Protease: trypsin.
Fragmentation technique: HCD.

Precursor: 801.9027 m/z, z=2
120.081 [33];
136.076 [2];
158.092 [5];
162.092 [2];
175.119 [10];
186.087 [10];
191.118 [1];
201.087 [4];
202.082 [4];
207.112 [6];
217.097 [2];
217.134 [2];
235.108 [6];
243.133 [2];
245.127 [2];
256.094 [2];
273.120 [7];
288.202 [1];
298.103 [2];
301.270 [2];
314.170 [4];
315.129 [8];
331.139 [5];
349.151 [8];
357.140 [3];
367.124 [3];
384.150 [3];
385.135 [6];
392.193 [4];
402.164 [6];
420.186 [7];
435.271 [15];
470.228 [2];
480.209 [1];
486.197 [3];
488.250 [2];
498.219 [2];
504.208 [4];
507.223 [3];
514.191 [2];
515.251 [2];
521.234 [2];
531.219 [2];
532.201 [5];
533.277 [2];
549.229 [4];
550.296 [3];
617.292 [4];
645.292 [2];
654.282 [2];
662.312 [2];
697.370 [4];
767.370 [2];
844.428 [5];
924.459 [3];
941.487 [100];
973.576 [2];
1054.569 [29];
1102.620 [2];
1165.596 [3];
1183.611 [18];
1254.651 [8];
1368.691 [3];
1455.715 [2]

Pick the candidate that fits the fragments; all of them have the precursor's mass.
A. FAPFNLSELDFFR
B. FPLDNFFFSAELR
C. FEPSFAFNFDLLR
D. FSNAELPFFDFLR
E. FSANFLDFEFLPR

Option D: FSNAELPFFDFLR. b and y ions that find a matching peak: 3 for A, 4 for B, 3 for C, 17 for D and 6 for E.

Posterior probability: 0.99
Identified fragments: F immonium (120.081), y1-NH3 (158.092), y1 (175.119), internal-NA (186.087), internal-AE (201.087), internal-SN (202.082), a2 (207.112), b2-H2O (217.097), internal-PF-CO (217.134), b2 (235.108), internal-EL (243.133), internal-PF (245.127), internal-SNA (273.120), y2 (288.202), internal-AEL (314.170), internal-NAE (315.129), b3-H2O (331.139), b3 (349.151), a4 (392.193), internal-SNAE (402.164), b4 (420.186), y3 (435.271), internal-PFFD (507.223), a5 (521.234), b5-H2O (531.219), b5-NH3 (532.201), y4-NH3 (533.277), b5 (549.229), y4 (550.296), b6-NH3 (645.292), b6 (662.312), y5 (697.370), internal-PFFDFL (767.370), y6 (844.428), y7-NH3 (924.459), y7 (941.487), y8 (1054.569), y9-H2O (1165.596), y9 (1183.611), y10 (1254.651), y11 (1368.691), y12 (1455.715)